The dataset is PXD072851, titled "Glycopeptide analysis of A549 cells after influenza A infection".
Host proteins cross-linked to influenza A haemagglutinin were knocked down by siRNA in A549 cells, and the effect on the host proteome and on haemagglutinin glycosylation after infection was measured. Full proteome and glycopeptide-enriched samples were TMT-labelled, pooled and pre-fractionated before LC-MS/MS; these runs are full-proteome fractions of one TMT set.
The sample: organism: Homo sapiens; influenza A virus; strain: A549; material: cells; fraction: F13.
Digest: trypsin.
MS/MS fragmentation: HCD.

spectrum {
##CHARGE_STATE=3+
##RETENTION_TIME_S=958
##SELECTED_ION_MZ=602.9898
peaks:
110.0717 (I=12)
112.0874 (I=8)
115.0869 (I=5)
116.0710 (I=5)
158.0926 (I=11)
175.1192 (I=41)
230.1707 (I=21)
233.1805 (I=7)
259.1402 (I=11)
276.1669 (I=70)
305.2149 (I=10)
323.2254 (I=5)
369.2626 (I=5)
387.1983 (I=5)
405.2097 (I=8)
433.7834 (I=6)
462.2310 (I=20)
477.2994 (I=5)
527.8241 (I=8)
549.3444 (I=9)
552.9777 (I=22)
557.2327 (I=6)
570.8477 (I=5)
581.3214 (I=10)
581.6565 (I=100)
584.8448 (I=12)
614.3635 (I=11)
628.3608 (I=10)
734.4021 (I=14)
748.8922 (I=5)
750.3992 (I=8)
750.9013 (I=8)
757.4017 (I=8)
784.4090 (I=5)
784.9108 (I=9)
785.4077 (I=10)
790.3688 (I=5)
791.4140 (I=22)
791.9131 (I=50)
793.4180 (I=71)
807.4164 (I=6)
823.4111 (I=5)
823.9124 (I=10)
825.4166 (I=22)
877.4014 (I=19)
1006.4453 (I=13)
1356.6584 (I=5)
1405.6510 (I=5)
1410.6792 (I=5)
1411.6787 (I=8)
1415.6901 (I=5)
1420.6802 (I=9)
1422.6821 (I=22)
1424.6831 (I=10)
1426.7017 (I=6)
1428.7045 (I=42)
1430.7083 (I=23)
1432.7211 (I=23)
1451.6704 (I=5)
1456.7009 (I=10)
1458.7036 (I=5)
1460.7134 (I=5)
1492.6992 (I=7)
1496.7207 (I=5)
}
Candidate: [TMTpro]-K[TMTpro]ESTNSM[Oxidation]ETR
Probability correct: 0.99
Chemical formula: C61[13C]14H129N17[15N]4O27S; Bonds covered: 9 of 9; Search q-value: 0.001; From protein: Prefoldin subunit 3 (VBP1, P61758); Protein positions: 95-104; Observed mass: 1805.948 Da; Residues whose order the peaks leave open: none
Fragment ions: {"175.1192": "y1", "276.1669": "y2", "405.2097": "y3", "369.2626": "b1 2+", "433.7834": "b2 2+", "477.2994": "b3 2+", "527.8241": "b4 2+", "584.8448": "b5 2+", "628.3608": "b6 2+", "158.0926": "y1-NH3", "259.1402": "y2-NH3", "387.1983": "y3-H2O", "790.3688": "y7-CH4SO", "877.4014": "y8-CH4SO", "1006.4453": "y9-CH4SO", "757.4017": "b8-H2O 2+", "581.6565": "precursor-CH4SO 3+", "112.0874": "imm(R-NH3)", "305.2149": "cleaved tag"}